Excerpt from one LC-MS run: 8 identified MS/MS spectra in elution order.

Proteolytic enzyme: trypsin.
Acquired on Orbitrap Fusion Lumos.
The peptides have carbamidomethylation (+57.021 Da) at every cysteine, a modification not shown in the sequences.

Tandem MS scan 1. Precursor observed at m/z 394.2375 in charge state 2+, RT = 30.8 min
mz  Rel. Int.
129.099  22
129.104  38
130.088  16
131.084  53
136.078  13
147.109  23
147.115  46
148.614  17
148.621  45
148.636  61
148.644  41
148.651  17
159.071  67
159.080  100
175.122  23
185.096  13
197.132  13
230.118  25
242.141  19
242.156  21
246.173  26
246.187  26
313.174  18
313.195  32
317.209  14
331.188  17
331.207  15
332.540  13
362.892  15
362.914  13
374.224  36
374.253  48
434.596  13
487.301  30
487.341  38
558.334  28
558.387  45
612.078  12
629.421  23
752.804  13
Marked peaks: 147.115 [y1], 246.187 [y2], 317.209 [y3], 374.253 [y4], 487.341 [y5], 558.387 [y6], 629.421 [y7], 159.080 [b2], 230.118 [b3], 129.104 [y1-H2O], 130.088 [y1-NH3], 131.084 [a2], 242.156 [int ALG], 313.195 [int GAAL]
Candidate sequences:
#1 TGAALGAVK	secure, 99%
Theoretical neutral mass: 786.4600 Da | Intensity explained: 46% | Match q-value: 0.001

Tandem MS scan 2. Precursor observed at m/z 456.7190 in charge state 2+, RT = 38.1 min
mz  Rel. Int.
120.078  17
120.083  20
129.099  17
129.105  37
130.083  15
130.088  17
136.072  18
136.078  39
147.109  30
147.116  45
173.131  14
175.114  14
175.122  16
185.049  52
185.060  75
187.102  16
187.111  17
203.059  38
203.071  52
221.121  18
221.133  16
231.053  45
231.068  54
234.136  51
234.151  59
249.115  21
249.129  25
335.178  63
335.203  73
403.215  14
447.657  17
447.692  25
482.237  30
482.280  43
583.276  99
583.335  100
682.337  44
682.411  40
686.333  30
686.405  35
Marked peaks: 147.116 [y1], 234.151 [y2], 335.203 [y3], 482.280 [y4], 583.335 [y5], 682.411 [y6], 231.068 [b2], 129.105 [y1-H2O], 130.088 [y1-NH3], 203.071 [a2], 120.083 [imm F]
Candidate sequences:
#1 DDVTFTSK	secure, 99%
Theoretical neutral mass: 911.4236 Da | Intensity explained: 37% | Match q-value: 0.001

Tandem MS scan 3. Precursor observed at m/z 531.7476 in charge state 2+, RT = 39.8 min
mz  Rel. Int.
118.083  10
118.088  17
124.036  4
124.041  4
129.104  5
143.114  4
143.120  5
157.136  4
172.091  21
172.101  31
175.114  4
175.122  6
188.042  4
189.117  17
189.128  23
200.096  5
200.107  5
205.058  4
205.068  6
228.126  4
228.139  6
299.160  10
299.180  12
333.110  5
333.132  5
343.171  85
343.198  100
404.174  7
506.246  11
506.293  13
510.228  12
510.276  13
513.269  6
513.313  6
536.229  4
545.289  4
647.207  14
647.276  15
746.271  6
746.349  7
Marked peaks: 118.088 [y1], 189.128 [y2], 205.068 [b2], 333.132 [b3], 404.174 [b4], 647.276 [b6], 746.349 [b7], 299.180 [y3-H2O]
Candidate sequences:
#1 GM[Oxidation]QADQVQAV	probable, 90%
Theoretical neutral mass: 1061.4812 Da | Intensity explained: 17% | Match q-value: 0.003

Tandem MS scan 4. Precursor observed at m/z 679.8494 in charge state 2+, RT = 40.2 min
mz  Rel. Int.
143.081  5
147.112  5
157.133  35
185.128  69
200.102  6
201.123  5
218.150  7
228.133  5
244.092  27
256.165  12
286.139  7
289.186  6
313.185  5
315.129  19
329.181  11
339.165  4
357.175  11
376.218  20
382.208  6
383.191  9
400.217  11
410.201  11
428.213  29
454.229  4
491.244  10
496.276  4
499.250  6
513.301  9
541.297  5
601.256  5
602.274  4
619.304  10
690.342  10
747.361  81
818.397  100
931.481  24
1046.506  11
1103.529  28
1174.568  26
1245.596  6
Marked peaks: 147.112 [y1], 218.150 [y2], 289.186 [y3], 376.218 [y4], 491.244 [y5], 619.304 [y6], 690.342 [y7], 747.361 [y8], 818.397 [y9], 931.481 [y10], 1046.506 [y11], 1103.529 [y12], 1174.568 [y13], 1245.596 [y14], 185.128 [b2], 256.165 [b3], 313.185 [b4], 428.213 [b5], 541.297 [b6], 201.123 [y2-NH3], 602.274 [y6-NH3], 410.201 [b5-H2O], 157.133 [a2], 400.217 [a5], 513.301 [a6], 143.081 [int AA], 200.102 [int AQ], 244.092 [int QD], 286.139 [int GDI], 315.129 [int AQD], 357.175 [int AGDI]
Candidate sequences:
#1 LAAGDIAGAQDSAAK	secure, 99%
Theoretical neutral mass: 1357.6838 Da | Intensity explained: 92% | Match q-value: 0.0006

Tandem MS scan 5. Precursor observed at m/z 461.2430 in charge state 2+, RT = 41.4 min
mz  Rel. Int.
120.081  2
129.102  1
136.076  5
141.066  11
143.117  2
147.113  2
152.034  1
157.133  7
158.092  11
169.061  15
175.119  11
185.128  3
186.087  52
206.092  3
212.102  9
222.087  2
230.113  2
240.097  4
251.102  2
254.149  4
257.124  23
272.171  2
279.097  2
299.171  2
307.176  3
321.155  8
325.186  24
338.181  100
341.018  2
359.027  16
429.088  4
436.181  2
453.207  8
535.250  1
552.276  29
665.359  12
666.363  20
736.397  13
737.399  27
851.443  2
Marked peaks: 175.119 [y1], 338.181 [y2], 453.207 [y3], 552.276 [y4], 665.359 [y5], 736.397 [y6], 186.087 [b2], 257.124 [b3], 321.155 [y2-NH3], 436.181 [y3-NH3], 535.250 [y4-NH3], 169.061 [b2-NH3], 240.097 [b3-NH3], 158.092 [a2], 157.133 [int AI-CO], 185.128 [int AI], 251.102 [int DY-CO], 279.097 [int DY], 299.171 [int NAI], 136.076 [imm Y]
Candidate sequences:
#1 ANAIVDYR	secure, 99%
Theoretical neutral mass: 920.4716 Da | Intensity explained: 69% | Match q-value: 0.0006

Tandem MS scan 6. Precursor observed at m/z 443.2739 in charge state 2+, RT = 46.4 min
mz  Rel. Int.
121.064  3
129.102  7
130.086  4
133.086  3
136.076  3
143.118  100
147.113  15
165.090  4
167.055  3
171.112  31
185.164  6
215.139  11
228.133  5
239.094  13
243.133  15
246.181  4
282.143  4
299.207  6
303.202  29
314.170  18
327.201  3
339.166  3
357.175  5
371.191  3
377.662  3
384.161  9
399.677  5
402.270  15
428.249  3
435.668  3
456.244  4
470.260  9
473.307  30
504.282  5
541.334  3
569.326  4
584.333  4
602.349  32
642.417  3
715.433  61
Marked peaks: 147.113 [y1], 246.181 [y2], 303.202 [y3], 402.270 [y4], 473.307 [y5], 602.349 [y6], 715.433 [y7], 171.112 [b2], 129.102 [y1-H2O], 130.086 [y1-NH3], 584.333 [y6-H2O], 143.118 [a2], 215.139 [int LE-CO], 228.133 [int AVG], 243.133 [int LE], 314.170 [int LEA], 327.201 [int AVGV], 357.175 [int EAVG]
Candidate sequences:
#1 AVLEAVGVK	secure, 99%
Theoretical neutral mass: 884.5331 Da | Intensity explained: 80% | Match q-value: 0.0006

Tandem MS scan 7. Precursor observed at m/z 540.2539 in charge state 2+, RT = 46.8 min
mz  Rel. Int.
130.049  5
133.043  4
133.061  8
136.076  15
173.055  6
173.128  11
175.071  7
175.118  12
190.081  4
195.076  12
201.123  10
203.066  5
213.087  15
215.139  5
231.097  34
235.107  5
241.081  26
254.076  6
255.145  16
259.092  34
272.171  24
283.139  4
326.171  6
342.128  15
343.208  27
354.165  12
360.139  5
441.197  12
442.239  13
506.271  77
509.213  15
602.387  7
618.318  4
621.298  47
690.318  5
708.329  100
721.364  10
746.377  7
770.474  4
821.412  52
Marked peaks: 175.118 [y1], 272.171 [y2], 343.208 [y3], 506.271 [y4], 621.298 [y5], 708.329 [y6], 821.412 [y7], 259.092 [b2], 255.145 [y2-NH3], 690.318 [y6-H2O], 241.081 [b2-H2O], 354.165 [b3-H2O], 441.197 [b4-H2O], 231.097 [a2], 173.128 [int LS-CO], 175.071 [int SD-CO], 201.123 [int LS], 203.066 [int SD], 235.107 [int YA], 136.076 [imm Y]
Candidate sequences:
#1 EELSDYAPR	secure, 99%
Theoretical neutral mass: 1078.4931 Da | Intensity explained: 77% | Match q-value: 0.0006

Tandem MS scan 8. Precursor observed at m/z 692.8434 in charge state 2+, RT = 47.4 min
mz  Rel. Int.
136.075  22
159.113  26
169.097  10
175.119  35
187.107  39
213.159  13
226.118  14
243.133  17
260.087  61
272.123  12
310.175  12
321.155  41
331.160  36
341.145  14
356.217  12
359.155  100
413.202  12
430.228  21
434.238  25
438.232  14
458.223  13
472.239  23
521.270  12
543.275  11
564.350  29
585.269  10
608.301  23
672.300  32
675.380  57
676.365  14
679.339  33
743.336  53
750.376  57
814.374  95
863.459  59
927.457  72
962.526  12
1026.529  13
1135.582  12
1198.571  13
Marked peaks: 310.175 [y2], 438.232 [y3], 585.269 [y4], 672.300 [y5], 743.336 [y6], 814.374 [y7], 927.457 [y8], 1026.529 [y9], 1198.571 [y11], 187.107 [b2], 359.155 [b4], 458.223 [b5], 521.270 [y4-CH4SO], 608.301 [y5-CH4SO], 679.339 [y6-CH4SO], 750.376 [y7-CH4SO], 863.459 [y8-CH4SO], 962.526 [y9-CH4SO], 169.097 [b2-H2O], 226.118 [b3-H2O], 341.145 [b4-H2O], 159.113 [a2], 331.160 [a4], 430.228 [a5], 213.159 [int VL], 260.087 [int SGD], 272.123 [int GDV], 136.075 [imm Y]
Candidate sequences:
#1 VSGDVLAASM[Oxidation]QYK	secure, 99%
Theoretical neutral mass: 1383.6704 Da | Intensity explained: 76% | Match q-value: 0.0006